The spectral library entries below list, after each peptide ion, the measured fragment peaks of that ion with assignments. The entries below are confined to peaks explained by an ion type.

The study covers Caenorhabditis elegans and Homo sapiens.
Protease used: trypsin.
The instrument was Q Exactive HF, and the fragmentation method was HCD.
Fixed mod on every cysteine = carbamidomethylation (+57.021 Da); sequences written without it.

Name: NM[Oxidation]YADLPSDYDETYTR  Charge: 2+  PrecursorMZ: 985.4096
	(136.076, 8) immonium Y
	(175.119, 8) y1
	(198.087, 5) b2-64
	(245.058, 7) b2-17
	(262.085, 63) b2
	(350.132, 6) internal YAD
	(361.148, 6) b3-64
	(408.122, 4) b3-17
	(425.149, 19) b3
	(439.229, 3) y3
	(496.183, 7) b4
	(497.170, 4) internal M[Oxidation]YAD
	(540.278, 7) y4
	(611.211, 13) b5
	(623.761, 3) y10^2+
	(669.322, 18) y5
	(947.412, 20) y7
	(1062.428, 4) y8
	(1149.463, 5) y9
	(1228.514, 7) y10-18
	(1246.521, 100) y10
	(1359.602, 18) y11
	(1474.632, 19) y12
	(1545.671, 17) y13
	(1708.725, 16) y14
Confidence: 0.99

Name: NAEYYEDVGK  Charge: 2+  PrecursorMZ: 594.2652
	(84.045, 26) immonium E-18
	(84.081, 36) immonium K-17
	(87.056, 27) a1
	(88.040, 37) immonium D
	(102.055, 38) immonium E
	(129.103, 54) y1-18
	(130.087, 38) y1-17
	(136.076, 88) immonium Y
	(147.113, 73) y1
	(158.093, 77) a2
	(169.061, 13) b2-17
	(186.088, 59) b2
	(186.124, 100) y2-18
	(187.108, 15) y2-17
	(204.134, 43) y2
	(298.104, 12) b3-17
	(303.202, 24) y3
	(315.129, 20) b3
	(408.138, 17) internal YED
	(418.229, 16) y4
	(547.272, 18) y5
	(710.340, 21) y6
	(873.404, 23) y7
	(1002.438, 11) y8
Confidence: 0.99